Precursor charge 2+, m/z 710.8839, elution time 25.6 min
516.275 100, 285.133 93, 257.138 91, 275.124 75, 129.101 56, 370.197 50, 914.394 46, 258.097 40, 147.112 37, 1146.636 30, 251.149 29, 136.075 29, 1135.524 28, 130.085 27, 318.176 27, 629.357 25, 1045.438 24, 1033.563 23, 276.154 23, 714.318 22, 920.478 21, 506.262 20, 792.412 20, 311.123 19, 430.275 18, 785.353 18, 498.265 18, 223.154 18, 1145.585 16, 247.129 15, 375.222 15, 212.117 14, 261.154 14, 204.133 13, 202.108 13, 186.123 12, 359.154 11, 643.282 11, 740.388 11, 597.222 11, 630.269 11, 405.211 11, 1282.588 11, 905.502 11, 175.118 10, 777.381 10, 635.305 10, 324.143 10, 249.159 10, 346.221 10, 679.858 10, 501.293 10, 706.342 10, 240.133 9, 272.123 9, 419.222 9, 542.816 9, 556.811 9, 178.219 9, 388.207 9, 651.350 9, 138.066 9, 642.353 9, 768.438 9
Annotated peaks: 147.112 y1 +K, 204.133 y2 +G, 261.154 y3 +G, 318.176 y4 +G, 419.222 y5 +T, 516.275 y6 +P, 629.357 y7 +L, 920.478 y9 +YQ, 1033.563 y10 +L, 1146.636 y11 +L, 642.353 y12^2 +H, 275.124 b2 +HH, 388.207 b3 +L, 501.293 b4 +L, 792.412 b6 +YQ, 905.502 b7 +L, 129.101 y1-H2O, 130.085 y1-NH3, 186.123 y2-H2O, 498.265 y6-H2O, 740.388 y8-NH3, 370.197 b3-H2O, 247.129 a2, 223.154 internal-HL-CO, 251.149 internal-HL, 405.211 internal-LYQ, 136.075 imm Y
Candidates:
1. HHLLYQLPTGGGK - very strong
Share of listed intensity explained: 50%
Cleavages seen: 11 of 12
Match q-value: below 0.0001
From protein: Type III restriction enzyme, res subunit (Fjoh_2849, A5FG06)
Observed mass: 1419.753 Da
Residues the ladder does not order: Y5-Q6

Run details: The sample analysed here came from Flavobacterium johnsoniae UW101. Recorded for this sample: strain: UW101; material: soluble fraction; extract: SDS-PAGE gel bands, trypsin digest. Protease: trypsin. Source instrument: Orbitrap Fusion Lumos.